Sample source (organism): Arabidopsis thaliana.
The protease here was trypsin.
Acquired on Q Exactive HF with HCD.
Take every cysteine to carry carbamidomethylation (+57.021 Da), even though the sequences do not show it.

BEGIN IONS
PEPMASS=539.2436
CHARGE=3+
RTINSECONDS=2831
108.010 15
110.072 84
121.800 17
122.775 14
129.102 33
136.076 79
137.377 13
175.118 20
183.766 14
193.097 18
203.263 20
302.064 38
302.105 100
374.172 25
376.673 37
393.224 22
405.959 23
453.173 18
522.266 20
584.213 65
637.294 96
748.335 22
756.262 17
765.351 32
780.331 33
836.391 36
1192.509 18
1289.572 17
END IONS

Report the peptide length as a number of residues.
The peptide is 14 residues long.

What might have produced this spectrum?
MAEHDPVAQDEFAR
Certainty: high
Alternatives: none close

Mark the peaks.
imm(H) 110.07 | y1 175.12 | y6-H2O++ 374.17 | y3 393.22 | internal AEHD 453.17 | y4 522.27 | b5 584.21 | y5 637.29 | y6 765.35 | b7 780.33 | y7 836.39

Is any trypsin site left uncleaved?
Zero missed sites.

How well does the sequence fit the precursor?
Taking 539.2438 as the calculated m/z, the error equals -0.4 ppm.

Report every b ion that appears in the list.
b5 and b7.